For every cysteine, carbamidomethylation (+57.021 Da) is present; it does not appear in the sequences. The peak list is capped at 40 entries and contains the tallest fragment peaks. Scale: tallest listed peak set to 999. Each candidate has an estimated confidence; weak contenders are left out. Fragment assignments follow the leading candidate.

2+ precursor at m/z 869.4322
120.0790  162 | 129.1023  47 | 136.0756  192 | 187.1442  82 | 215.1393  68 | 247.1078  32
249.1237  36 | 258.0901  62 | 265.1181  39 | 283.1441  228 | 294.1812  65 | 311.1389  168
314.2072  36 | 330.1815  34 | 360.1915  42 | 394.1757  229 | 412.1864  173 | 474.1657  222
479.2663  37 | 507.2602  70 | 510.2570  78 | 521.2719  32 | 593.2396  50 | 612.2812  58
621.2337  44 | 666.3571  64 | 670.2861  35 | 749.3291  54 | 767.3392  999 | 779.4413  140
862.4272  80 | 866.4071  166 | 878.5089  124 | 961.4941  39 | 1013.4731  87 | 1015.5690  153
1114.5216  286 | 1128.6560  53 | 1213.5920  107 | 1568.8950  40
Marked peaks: 294.1812 y2 +FK, 510.2570 y4 +TD, 670.2861 y5 +C, 767.3392 y6 +P, 866.4071 y7 +V, 1013.4731 y8 +F, 1114.5216 y9 +T, 1213.5920 y10 +V, 311.1389 b2 +FY, 412.1864 b3 +T, 129.1023 y1-H2O, 749.3291 y6-H2O, 394.1757 b3-H2O, 507.2602 b4-H2O, 283.1441 a2, 187.1442 TL-CO internal, 215.1393 TL internal, 247.1078 YT-H2O internal, 249.1237 TF internal, 258.0901 PC internal, 265.1181 YT internal, 314.2072 TLV internal, 474.1657 PCTD internal, 621.2337 PCTDF internal, 120.0790 Imm-F, 136.0756 Imm-Y
Top candidate: FYTLVTFVPCTDFK (high, 99%)
Molecular formula: C84H120N16O22S
Theoretical neutral mass: 1736.8484 Da
Error: +0.8 ppm
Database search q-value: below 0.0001
Source protein: Large ribosomal subunit protein eL31 (G4LWK0)
Position in protein: 98-111
Neutral mass: 1736.850 Da

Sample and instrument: Material from Schistosoma mansoni was analysed. Sample conditions: material: esophageal fragment; time: adult, 45 days after mouse infection. Digestion protease: trypsin.